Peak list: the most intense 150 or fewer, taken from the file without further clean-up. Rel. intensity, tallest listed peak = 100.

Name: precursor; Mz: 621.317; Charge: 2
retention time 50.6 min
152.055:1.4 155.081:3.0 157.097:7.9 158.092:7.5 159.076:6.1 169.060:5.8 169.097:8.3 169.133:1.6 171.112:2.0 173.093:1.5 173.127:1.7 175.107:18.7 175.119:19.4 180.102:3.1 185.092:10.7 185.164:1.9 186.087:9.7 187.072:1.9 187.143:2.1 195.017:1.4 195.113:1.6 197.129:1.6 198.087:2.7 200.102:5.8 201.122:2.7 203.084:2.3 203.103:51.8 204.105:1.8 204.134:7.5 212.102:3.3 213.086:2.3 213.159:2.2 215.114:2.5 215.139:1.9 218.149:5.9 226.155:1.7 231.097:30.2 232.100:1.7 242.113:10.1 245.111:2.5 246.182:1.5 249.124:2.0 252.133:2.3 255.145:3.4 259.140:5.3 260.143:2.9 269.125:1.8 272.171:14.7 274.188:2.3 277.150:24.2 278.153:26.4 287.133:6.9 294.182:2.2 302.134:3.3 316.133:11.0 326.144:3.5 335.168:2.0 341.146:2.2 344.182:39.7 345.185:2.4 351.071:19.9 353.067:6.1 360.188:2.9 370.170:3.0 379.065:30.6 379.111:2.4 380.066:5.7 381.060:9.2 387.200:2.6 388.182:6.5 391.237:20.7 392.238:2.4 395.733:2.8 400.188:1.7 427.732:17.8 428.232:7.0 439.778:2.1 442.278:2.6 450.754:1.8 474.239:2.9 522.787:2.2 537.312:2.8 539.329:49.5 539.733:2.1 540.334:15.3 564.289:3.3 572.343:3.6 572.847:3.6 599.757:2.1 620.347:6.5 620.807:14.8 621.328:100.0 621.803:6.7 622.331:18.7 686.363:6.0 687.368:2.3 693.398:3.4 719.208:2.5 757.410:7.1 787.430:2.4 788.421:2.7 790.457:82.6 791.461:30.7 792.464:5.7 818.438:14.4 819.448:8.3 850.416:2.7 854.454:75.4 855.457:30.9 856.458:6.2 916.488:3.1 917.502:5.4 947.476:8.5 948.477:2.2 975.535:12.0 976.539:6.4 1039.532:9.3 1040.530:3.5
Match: TTGQPAM[Oxidation]PGLPR (secure)
PTMs: oxidation on M7 | Calculated mass: 1240.6234 Da | Intensity explained: 48% | Backbone bonds with an ion: 8 of 11 | Protein match: Type I secretion outer membrane protein, TolC family (SPO1240, Q5LU19) | Location: 229-240 | Protein's organism: Ruegeria pomeroyi | Precursor neutral mass: 1240.619 Da | Residues whose order the peaks leave open: G3-Q4, G9-L10
Fragment assignments: 175.119 = y1 | 272.171 = y2 | 442.278 = y4 | 539.329 = y5 | 686.363 = y6 | 757.410 = y7 | 854.454 = y8 | 427.732 = y8 2+ | 1039.532 = y10 | 203.103 = b2 | 388.182 = b4 | 158.092 = y1-NH3 | 255.145 = y2-NH3 | 335.168 = y6-NH3 2+ | 790.457 = y8-CH4SO | 395.733 = y8-CH4SO 2+ | 975.535 = y10-CH4SO | 185.092 = b2-H2O | 242.113 = b3-H2O | 370.170 = b4-H2O | 175.107 = a2 | 360.188 = a4 | 269.125 = internal TGQ-H2O | 287.133 = internal TGQ | 316.133 = internal PAM[Oxidation] | 204.105 = b2 iso1 | 428.232 = y8 2+ iso1 | 540.334 = y5 iso1 | 687.368 = y6 iso1 | 791.461 = y8-CH4SO iso1 | 792.464 = y8-CH4SO iso2 | 855.457 = y8 iso1 | 856.458 = y8 iso2 | 976.539 = y10-CH4SO iso1 | 1040.530 = y10 iso1

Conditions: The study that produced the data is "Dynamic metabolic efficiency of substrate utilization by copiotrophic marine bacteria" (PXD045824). Organisms in this study: Alteromonas macleodii and Ruegeria pomeroyi DSS-3. Experimental condition: strain: DSS-3; material: cells; medium: acetate. Protease for the digest: trypsin. Instrument: Orbitrap Fusion.